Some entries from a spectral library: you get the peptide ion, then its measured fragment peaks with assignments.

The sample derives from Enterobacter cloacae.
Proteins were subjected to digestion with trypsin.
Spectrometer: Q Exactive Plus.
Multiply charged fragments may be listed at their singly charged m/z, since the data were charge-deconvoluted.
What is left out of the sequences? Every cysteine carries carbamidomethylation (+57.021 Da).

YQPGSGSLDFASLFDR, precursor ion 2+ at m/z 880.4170
127.087   72
129.103   59
136.076   267 <Y immonium>
173.129   75 <int SL-CO>
175.119   133 <y1>
181.097   131
201.124   57 <int SL>
213.087   56
292.130   94 <b2>
327.131   236
398.204   147
426.199   264
499.337   93
539.286   84
542.343   198
636.398   57
679.408   127
708.368   55 <y6>
792.486   57
855.438   137 <y7>
920.549   59
966.490   58
970.463   111 <y8>
990.620   72
1033.635   74
1083.552   75 <y9>
1102.604   70
1105.652   89
1148.660   70
1176.691   187
1202.665   78
1216.634   77
1219.696   163
1227.607   59 <y11>
1289.773   117
1332.780   98
1371.662   89 <y13>
1450.695   118 <y14-H2O>
1468.709   999 <y14>
1714.963   206
P(correct): 99%

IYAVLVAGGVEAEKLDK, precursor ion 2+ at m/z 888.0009
129.102   51 <y1-H2O>
130.087   65 <y1-NH3>
136.076   60 <Y immonium>
147.112   35 <y1>
175.107   51
185.093   54
187.108   43
203.103   64
243.135   33
249.159   52 <a2>
254.150   38
277.155   109 <b2>
300.120   114
318.130   200
334.177   47 <int YAV>
348.193   234 <b3>
359.030   40
389.204   55
417.201   39
419.269   49 <a4>
447.262   152 <b4>
484.243   44
546.332   53
560.345   49 <b5>
643.346   52
766.910   60
988.529   55 <y9>
1008.514   35
1045.554   218 <y10>
1116.593   346 <y11>
1193.617   53
1215.664   224 <y12>
1328.751   189 <y13>
1419.715   999
1532.782   54
1643.849   59
1661.850   183
1774.965   224
1933.979   61
2034.042   161
P(correct): 99%

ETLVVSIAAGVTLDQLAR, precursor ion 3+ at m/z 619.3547
129.103   45
136.076   63
173.129   55 <int SI-CO>
175.120   109 <y1>
187.145   130 <int TL-CO>
201.125   53 <int SI>
213.088   92 <b2-H2O>
215.140   53 <int TL>
231.099   46 <b2>
246.157   82 <y2>
272.161   43 <int SIA>
299.104   56
326.172   150 <b3-H2O>
344.183   85 <b3>
359.242   53 <y3>
371.229   42 <int VSIA>
382.210   54
397.246   113
425.241   179 <b4-H2O>
443.254   82 <b4>
487.302   297 <y4>
524.311   70 <b5-H2O>
593.334   41
602.329   581 <y5>
611.344   102 <b6-H2O>
615.316   63
625.357   60
629.352   39 <b6>
712.372   38
715.413   412 <y6>
724.426   63 <b7-H2O>
795.468   57 <b8-H2O>
798.453   43 <y7-H2O>
813.476   56 <b8>
816.461   999 <y7>
915.531   150 <y8>
954.539   41 <y9-H2O>
972.552   437 <y9>
1043.589   197 <y10>
1114.627   130 <y11>
P(correct): 99%

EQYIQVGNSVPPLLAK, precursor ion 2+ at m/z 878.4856
127.087   80
129.103   40 <y1-H2O>
136.076   164 <Y immonium>
175.119   43
187.144   54
218.150   40 <y2>
228.135   41 <int QV>
240.098   100 <b2-H2O>
242.150   54 <int IQ>
249.160   50
258.109   206 <b2>
308.197   36 <int PPL>
331.234   38 <y3>
375.167   55
403.162   234 <b3-H2O>
405.213   56 <int QYI>
421.173   154 <b3>
421.282   60 <int PPLL>
488.249   55
492.319   54 <int PPLLA>
510.331   44
516.246   102 <b4-H2O>
541.374   36 <y5>
620.417   57
638.425   999 <y6>
664.816   45
737.494   40 <y7>
743.374   44 <b6-H2O>
761.389   38 <b6>
959.417   41
995.591   314 <y10>
1059.540   35
1072.506   69
1094.661   155 <y11>
1205.697   49 <y12-NH3>
1206.609   57
1207.592   36
1222.721   114 <y12>
1369.662   90
1756.938   436
P(correct): 99%